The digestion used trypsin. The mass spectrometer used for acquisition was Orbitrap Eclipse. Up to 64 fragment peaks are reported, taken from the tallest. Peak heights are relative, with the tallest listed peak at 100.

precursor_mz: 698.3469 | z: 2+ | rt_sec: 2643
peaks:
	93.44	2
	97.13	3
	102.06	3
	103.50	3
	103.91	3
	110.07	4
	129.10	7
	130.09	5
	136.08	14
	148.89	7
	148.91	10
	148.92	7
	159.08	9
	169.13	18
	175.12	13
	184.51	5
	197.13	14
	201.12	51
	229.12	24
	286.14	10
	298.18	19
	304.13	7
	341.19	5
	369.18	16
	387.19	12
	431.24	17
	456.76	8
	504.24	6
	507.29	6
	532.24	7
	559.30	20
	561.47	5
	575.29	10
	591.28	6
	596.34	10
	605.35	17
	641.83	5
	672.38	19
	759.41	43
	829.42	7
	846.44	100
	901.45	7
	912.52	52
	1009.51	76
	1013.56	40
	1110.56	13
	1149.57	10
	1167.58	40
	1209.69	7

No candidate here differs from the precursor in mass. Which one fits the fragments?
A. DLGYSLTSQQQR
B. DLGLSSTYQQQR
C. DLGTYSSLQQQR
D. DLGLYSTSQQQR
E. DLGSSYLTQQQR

DLGTYSSLQQQR, choice C.

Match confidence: 99%
Marked peaks: 846.44 -> y7; 1009.51 -> y8; 201.12 -> a2; 759.41 -> y6; 1167.58 -> y10; 229.12 -> b2; 559.30 -> y4; 672.38 -> y5; 431.24 -> y3; 369.18 -> b4-H2O; 136.08 -> imm. Y; 175.12 -> y1; 1110.56 -> y9; 387.19 -> b4; 286.14 -> b3; 575.29 -> y10-H2O 2+; 1149.57 -> y10-H2O; 159.08 -> int GT; 532.24 -> b5-H2O; 829.42 -> y7-NH3